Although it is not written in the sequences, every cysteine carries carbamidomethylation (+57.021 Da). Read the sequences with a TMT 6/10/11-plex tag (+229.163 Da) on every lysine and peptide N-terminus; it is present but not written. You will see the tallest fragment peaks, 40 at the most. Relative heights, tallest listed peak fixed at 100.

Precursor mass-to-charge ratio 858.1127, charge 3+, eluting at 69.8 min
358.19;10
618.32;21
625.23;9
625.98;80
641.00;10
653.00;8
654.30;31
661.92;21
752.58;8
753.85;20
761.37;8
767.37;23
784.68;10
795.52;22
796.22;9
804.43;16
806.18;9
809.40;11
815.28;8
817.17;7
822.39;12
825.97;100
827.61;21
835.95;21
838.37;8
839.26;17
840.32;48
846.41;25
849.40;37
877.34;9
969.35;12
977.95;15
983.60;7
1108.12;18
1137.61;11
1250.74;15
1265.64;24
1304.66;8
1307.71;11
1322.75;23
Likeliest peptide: GAPGPDGNNGAQGPPGPQGVQGGK (fairly confident)
Modified residues: only the fixed ones | Formula: C103[13C]8H176N32[15N]2O36 | Monoisotopic mass: 2571.3196 Da | Error: -1.3 ppm | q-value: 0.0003 | Protein: Collagen alpha-2(I) chain (Col1a2, Q01149) | Protein positions: 526-549 | Organism: Mus musculus | Precursor neutral mass: 2571.316 Da | Stretches of unproven order: G1-A2, P3-G10, P14-P17, Q18-V20, Q21-K24
Identified fragments:
358.19,b2
618.32,y4
625.98,y11²⁺
653.00,b13-H2O²⁺
654.30,y12²⁺
661.92,b13²⁺
753.85,y14²⁺
835.95,b17²⁺
977.95,b20²⁺
1108.12,y22²⁺
1137.61,b11
1250.74,y11
1265.64,b12
1304.66,b13-H2O
1307.71,y12
1322.75,b13

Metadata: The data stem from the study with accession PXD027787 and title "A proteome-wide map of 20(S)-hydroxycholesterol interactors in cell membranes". This sample is of Mus musculus origin. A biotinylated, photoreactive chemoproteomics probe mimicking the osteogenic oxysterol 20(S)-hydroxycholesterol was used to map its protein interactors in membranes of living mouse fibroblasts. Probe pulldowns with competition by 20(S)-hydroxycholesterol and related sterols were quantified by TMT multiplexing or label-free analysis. Sample details: strain: NIH3T3; material: cell lysate; extract: biotinylated 20(S)-hydroxycholesterol probe pulldown; method: TMT6plex labelling, real-time search. Enzyme: trypsin. The spectra were recorded with CID fragmentation. Fragment m/z values are accurate only to about 0.5.